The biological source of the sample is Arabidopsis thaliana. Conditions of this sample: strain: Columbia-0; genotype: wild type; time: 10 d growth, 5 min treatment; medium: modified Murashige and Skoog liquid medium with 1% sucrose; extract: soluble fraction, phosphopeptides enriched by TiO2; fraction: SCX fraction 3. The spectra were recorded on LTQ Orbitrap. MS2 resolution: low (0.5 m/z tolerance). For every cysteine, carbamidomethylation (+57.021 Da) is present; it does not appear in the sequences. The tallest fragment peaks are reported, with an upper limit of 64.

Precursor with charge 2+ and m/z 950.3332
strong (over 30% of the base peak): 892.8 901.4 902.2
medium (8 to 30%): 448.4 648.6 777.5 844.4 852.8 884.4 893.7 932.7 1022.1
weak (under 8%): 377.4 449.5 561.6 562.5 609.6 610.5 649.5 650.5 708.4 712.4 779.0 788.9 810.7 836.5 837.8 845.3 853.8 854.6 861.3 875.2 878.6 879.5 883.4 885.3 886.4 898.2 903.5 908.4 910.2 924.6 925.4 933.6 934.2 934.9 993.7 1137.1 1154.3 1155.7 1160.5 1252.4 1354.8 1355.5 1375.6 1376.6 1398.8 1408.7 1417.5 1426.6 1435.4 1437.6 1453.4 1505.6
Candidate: GANS[+79.9663]DTNS[+79.9663]DTESIASDR (75%) or GANSDT[+79.9663]NS[+79.9663]DTESIASDR (15%) or GANS[+79.9663]DT[+79.9663]NSDTESIASDR (5%)
From protein: Respiratory burst oxidase homolog protein D (RBOHD, Q9FIJ0); Protein positions: 19-35
Explained peaks for the first candidate: 377.4 [y3], 448.4 [y4], 449.5 [y4 M+1], 561.6 [y5], 648.6 [y6], 649.5 [y6 M+1], 712.4 [a7], 777.5 [y7], 878.6 [y8], 879.5 [y8 M+1], 886.4 [y15^2], 901.4 [prec-98^2], 924.6 [b9-98], 925.4 [b9-98 M+1], 1022.1 [b9], 1154.3 [b11-98], 1160.5 [y10], 1252.4 [b11], 1354.8 [b13-98], 1375.6 [y12], 1376.6 [y12 M+1], 1505.6 [b14-18]